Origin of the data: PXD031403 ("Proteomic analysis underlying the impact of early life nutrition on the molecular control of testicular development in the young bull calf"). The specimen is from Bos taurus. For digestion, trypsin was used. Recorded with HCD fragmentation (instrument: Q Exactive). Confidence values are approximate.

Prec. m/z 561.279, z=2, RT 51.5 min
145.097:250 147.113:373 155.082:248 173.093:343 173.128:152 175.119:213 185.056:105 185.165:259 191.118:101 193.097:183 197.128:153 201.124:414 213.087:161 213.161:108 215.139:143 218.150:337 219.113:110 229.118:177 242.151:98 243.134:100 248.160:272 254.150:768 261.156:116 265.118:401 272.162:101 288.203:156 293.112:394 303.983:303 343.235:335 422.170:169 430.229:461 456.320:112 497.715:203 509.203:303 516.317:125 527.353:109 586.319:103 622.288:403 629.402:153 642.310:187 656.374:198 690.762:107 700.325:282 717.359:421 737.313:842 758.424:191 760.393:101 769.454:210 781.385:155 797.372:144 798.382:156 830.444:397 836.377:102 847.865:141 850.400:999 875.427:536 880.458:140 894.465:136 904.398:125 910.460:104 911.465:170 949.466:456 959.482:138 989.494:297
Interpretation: ATVLDLSC[+57.0215]N[+0.9840]K
Estimated confidence: high, 99%
Modifications: carbamidomethylation on C8 and deamidation on N9 | Molecular formula: C46H80N12O18S | Theoretical neutral mass: 1120.5434 Da | Backbone bonds with an ion: 7 of 9 | Species: Bos taurus | Observed mass: 1120.543 Da | Order not shown by the fragments: A1-T2, C8-N9
Peak identities: 147.113 = y1 | 422.170 = y3 | 509.203 = y4 | 622.288 = y5 | 737.313 = y6 | 850.400 = y7 | 949.466 = y8 | 173.093 = b2 | 272.162 = b3 | 155.082 = b2-H2O | 254.150 = b3-H2O | 145.097 = a2